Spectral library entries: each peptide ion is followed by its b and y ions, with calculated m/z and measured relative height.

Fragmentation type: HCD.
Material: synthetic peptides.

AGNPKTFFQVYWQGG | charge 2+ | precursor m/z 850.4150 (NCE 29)
(243.109 85) (b(3))
(261.119 62) (y(3))
(432.224 9) (b(8)²⁺)
(447.199 32) (y(4))
(496.253 51) (b(9)²⁺)
(545.788 44) (b(10)²⁺)
(569.304 12) (b(6))
(627.319 10) (b(11)²⁺)
(709.330 9) (y(6))
(716.373 22) (b(7))
(720.359 47) (b(12)²⁺)
(812.899 15) (b(14)²⁺)
(863.441 17) (b(8))
(991.500 71) (b(9))
(1090.568 99) (b(10))
(1253.631 100) (b(11))
(1439.711 27) (b(12))

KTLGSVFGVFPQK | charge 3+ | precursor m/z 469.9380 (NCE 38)
(147.113 6) (y(1))
(186.616 1) (y(3)²⁺)
(230.150 3) (b(2))
(260.150 2) (y(4)²⁺)
(275.171 10) (y(2))
(343.234 2) (b(3))
(372.224 100) (y(3))
(400.255 2) (b(4))
(411.729 1) (y(7)²⁺)
(487.287 15) (b(5))
(519.293 31) (y(4))
(586.356 20) (b(6))
(618.361 4) (y(5))
(640.356 1) (y(12)²⁺)
(675.382 23) (y(6))
(733.424 1) (b(7))
(790.446 3) (b(8))
(822.451 4) (y(7))
(889.514 1) (b(9))

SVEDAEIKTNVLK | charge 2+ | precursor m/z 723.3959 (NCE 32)
(147.113 49) (y(1))
(187.108 100) (b(2))
(260.197 45) (y(2))
(316.150 16) (b(3))
(351.729 1) (y(6)²⁺)
(359.265 4) (y(3))
(408.271 3) (y(7)²⁺)
(431.177 24) (b(4))
(472.792 2) (y(8)²⁺)
(473.308 14) (y(4))
(502.214 14) (b(5))
(508.311 29) (y(9)²⁺)
(544.267 5) (b(10)²⁺)
(565.824 32) (y(10)²⁺)
(574.356 46) (y(5))
(593.801 4) (b(11)²⁺)
(630.346 100) (y(11)²⁺)
(631.257 25) (b(6))
(679.880 14) (y(12)²⁺)
(702.451 72) (y(6))
(744.341 11) (b(7))
(815.535 64) (y(7))
(944.578 53) (y(8))
(973.484 9) (b(9))
(1015.615 44) (y(9))
(1087.527 16) (b(10))
(1130.642 56) (y(10))
(1186.595 22) (b(11))
(1259.684 65) (y(11))
(1299.679 7) (b(12))

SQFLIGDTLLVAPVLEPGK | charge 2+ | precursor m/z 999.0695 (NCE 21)
(147.113 3) (y(1))
(204.134 3) (y(2))
(216.098 8) (b(2))
(301.187 77) (y(3))
(363.166 21) (b(3))
(430.230 19) (y(4))
(476.250 43) (b(4))
(543.314 10) (y(5))
(589.334 43) (b(5))
(739.435 61) (y(7))
(761.383 10) (b(7))
(810.472 100) (y(8))
(817.990 5) (y(16)²⁺)
(862.430 16) (b(8))
(909.540 48) (y(9))
(975.515 26) (b(9))
(1022.624 46) (y(10))
(1088.599 30) (b(10))
(1135.708 18) (y(11))
(1187.667 45) (b(11))
(1236.756 10) (y(12))
(1258.704 23) (b(12))
(1351.783 12) (y(13))
(1408.805 57) (y(14))
(1521.889 15) (y(15))
(1696.952 12) (b(16))

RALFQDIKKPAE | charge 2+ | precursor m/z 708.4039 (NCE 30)
(148.060 11) (y(1))
(219.098 8) (y(2))
(316.150 100) (y(3))
(444.245 21) (y(4))
(550.832 29) (b(9)²⁺)
(599.359 11) (b(10)²⁺)
(634.877 16) (b(11)²⁺)
(685.424 9) (y(6))
(731.383 37) (b(6))
(844.468 14) (b(7))
(972.562 28) (b(8))
(1100.657 85) (b(9))

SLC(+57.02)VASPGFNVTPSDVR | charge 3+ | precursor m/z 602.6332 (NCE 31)
(175.119 11) (y(1))
(201.123 15) (b(2))
(274.187 59) (y(2))
(287.153 16) (y(5)²⁺)
(337.677 5) (y(6)²⁺)
(361.154 14) (b(3))
(389.214 1) (y(3))
(460.222 3) (b(4))
(476.246 7) (y(4))
(531.260 2) (b(5))
(573.299 100) (y(5))
(594.804 4) (y(11)²⁺)
(618.292 1) (b(6))
(638.320 3) (y(12)²⁺)
(674.347 45) (y(6))
(772.366 5) (b(8))
(773.415 12) (y(7))
(803.388 1) (y(15)²⁺)
(887.458 8) (y(8))
(919.434 1) (b(9))
(1033.477 4) (b(10))
(1034.526 3) (y(9))
(1091.548 4) (y(10))
(1132.546 1) (b(11))
(1188.601 2) (y(11))

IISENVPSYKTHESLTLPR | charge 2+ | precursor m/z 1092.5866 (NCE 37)
(175.119 7) (y(1))
(227.175 21) (b(2))
(272.172 22) (y(2))
(314.207 11) (b(3))
(385.256 7) (y(3))
(443.250 4) (b(4))
(486.303 8) (y(4))
(557.293 7) (b(5))
(591.336 3) (y(10)²⁺)
(599.388 4) (y(5))
(656.361 4) (b(6))
(686.420 25) (y(6))
(716.383 5) (y(12)²⁺)
(764.910 22) (y(13)²⁺)
(815.462 17) (y(7))
(952.521 23) (y(8))
(1053.569 35) (y(9))
(1181.664 15) (y(10))
(1344.727 9) (y(11))
(1431.759 11) (y(12))
(1528.812 100) (y(13))
(1741.923 5) (y(15))

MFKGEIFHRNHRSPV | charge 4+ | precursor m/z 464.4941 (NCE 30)
(118.086 2) (y(1))
(215.139 5) (y(2))
(279.116 2) (b(2))
(334.850 2) (y(8)³⁺)
(383.872 4) (y(9)³⁺)
(421.567 5) (y(10)³⁺)
(433.241 6) (y(7)²⁺)
(483.588 12) (y(12)³⁺)
(501.771 35) (y(8)²⁺)
(526.287 59) (y(13)³⁺)
(575.305 92) (y(9)²⁺)
(575.310 92) (y(14)³⁺)
(593.275 6) (b(5))
(595.331 2) (y(5))
(631.847 15) (y(10)²⁺)
(696.368 8) (y(11)²⁺)
(706.359 4) (b(6))
(724.879 100) (y(12)²⁺)
(788.926 8) (y(13)²⁺)

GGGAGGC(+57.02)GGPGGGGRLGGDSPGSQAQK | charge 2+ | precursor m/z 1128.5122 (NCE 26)
(275.171 10) (y(2))
(346.208 17) (y(3))
(474.267 6) (y(4))
(631.225 5) (b(9))
(715.373 30) (y(7))
(802.405 100) (y(8))
(841.914 5) (y(19)²⁺)
(870.425 7) (y(20)²⁺)
(950.440 8) (y(21)²⁺)
(955.912 8) (b(24)²⁺)
(978.951 11) (y(22)²⁺)
(991.430 9) (b(25)²⁺)
(1007.461 10) (y(23)²⁺)
(1042.980 5) (y(24)²⁺)
(1055.459 30) (b(26)²⁺)
(1071.491 6) (y(25)²⁺)
(1100.001 5) (y(26)²⁺)
(1144.559 6) (y(12))
(1225.549 8) (b(16))
(1282.571 6) (b(17))
(1454.619 63) (b(19))
(1541.651 17) (b(20))
(1625.799 6) (y(18))
(1682.820 6) (y(19))